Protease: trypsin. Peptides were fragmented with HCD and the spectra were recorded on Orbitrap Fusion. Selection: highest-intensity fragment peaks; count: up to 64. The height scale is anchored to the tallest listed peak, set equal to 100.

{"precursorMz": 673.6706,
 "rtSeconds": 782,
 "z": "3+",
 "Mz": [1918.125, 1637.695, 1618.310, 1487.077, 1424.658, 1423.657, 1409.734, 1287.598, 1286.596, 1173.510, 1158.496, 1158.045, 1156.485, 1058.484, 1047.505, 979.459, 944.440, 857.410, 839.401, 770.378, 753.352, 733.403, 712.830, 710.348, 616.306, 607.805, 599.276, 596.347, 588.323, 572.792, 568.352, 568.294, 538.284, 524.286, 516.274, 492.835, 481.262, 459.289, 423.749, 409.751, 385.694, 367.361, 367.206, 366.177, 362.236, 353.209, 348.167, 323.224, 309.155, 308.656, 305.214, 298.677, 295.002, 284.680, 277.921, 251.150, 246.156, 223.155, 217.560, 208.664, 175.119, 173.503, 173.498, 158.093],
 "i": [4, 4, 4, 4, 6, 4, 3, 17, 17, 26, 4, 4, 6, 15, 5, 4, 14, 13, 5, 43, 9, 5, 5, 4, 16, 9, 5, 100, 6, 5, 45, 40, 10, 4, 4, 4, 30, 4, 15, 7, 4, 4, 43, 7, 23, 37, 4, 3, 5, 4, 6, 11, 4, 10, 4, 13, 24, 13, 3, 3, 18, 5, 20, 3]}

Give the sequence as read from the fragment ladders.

Taking the precursor at m/z 673.6706 with its charge of 3+, we get a neutral mass of 2017.990 Da.

From a start of water plus a proton (19.018), the y ions read from the C-terminal end:
y1 175.119: +156.101 = R
y2 246.156: +71.037 = A
y? 616.306: +370.150 = a gap of unknown composition
y? 770.378: +154.072 = possibly G + P
y? 857.410: +87.032 = S
y? 944.440: +87.030 = S
y? 1058.484: +114.044 = N
y? 1173.510: +115.026 = D
y? 1286.596: +113.086 = L/I
y? 1423.657: +137.061 = H
Spacing between the final y ion and MH+: 595.34 = possibly Q + Y, after taking off the terminal +304.21

Stepping through the b ions from the N-terminus, beginning from a proton (1.007):
b1 362.236: +361.229 = G with the terminal +304.21
b2 459.289: +97.053 = P
b3 596.347: +137.058 = H
b4 733.403: +137.056 = H

The steps fix [TMTpro]-GPHHLDNSS(154.072 Da)(370.150 Da)AR, where a mass stands for residues that they leave open. Read L as L or I.

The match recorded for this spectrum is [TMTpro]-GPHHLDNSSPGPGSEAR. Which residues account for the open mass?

PG weighs 154.074, for the gap of 154.072.
PGSE weighs 370.149, for the gap of 370.150.
The peptide's calculated mass is 2017.989 Da.

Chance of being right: 99%
Assigned peaks:
y1-NH3 158.09
y1 175.12
int. HL-CO 223.16
y2 246.16
int. HL 251.15
b3(2+) 298.68
tag ion 305.21
y6(2+) 308.66
int. PGPG 309.16
b1 362.24
int. HLD 366.18
b4(2+) 367.21
y8(2+) 385.69
b5(2+) 423.75
b2 459.29
b6(2+) 481.26
b7(2+) 538.28
a3 568.35
b8-H2O(2+) 572.79
b3 596.35
y6-NH3 599.28
y6 616.31
b4 733.40
y8-NH3 753.35
y8 770.38
y9-H2O 839.40
y9 857.41
y10 944.44
y11 1058.48
y12-NH3 1156.49
y12 1173.51
y13 1286.60
y13 iso1 1287.60
y14 1423.66
y14 iso1 1424.66